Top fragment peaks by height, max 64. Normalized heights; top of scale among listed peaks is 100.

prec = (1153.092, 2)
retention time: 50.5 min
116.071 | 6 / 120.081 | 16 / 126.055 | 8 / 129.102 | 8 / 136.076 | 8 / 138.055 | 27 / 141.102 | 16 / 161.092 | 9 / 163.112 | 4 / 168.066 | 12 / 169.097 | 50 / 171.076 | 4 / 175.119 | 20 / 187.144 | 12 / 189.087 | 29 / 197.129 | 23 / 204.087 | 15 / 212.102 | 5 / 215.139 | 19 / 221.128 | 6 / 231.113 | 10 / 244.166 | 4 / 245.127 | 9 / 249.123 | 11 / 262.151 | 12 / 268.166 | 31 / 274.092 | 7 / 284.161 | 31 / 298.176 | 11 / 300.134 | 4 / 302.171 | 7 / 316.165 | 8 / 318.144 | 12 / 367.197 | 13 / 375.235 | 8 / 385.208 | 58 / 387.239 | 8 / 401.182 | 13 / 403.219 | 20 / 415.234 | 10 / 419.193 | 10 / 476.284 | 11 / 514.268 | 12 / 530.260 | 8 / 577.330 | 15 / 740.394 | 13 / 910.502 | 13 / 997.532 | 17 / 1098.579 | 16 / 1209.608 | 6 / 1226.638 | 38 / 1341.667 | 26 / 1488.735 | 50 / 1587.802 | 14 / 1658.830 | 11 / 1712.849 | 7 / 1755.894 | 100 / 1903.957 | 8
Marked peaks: 175.119 = y1 | 262.151 = y2 | 375.235 = y3 | 476.284 = y4 | 577.330 = y5 | 740.394 = y6 | 910.502 = y8 | 997.532 = y9 | 1098.579 = y10 | 1226.638 = y11 | 1341.667 = y12 | 1488.735 = y13 | 1587.802 = y14 | 1658.830 = y15 | 1755.894 = y16 | 189.087 = b2 | 302.171 = b3 | 403.219 = b4 | 245.127 = y2-NH3 | 1209.608 = y11-NH3 | 171.076 = b2-H2O | 284.161 = b3-H2O | 385.208 = b4-H2O | 161.092 = a2 | 141.102 = int PA-CO | 169.097 = int PA | 187.144 = int TI-CO | 197.129 = int TI-H2O | 215.139 = int TI | 221.128 = int TF-CO | 231.113 = int TF-H2O | 249.123 = int TF | 268.166 = int PAV | 316.165 = int FPA | 415.234 = int FPAV | 530.260 = int PAVFD | 120.081 = imm. F | 136.076 = imm. Y
Interpretation: STITFPAVFDQTSGLYTTISR
Confidence: secure
Modified residues: none | Molecular formula: C104H161N25O34 | Calculated mass: 2304.1638 Da | Matched intensity: 80% | Order taken from the database: S1-T2, G14-L15

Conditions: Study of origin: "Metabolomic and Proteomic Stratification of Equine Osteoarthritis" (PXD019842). Taxon: Equus caballus. Conditions of this sample: material: synovial fluid; extract: native (no depletion). The sample was digested using trypsin. The instrument was Q Exactive.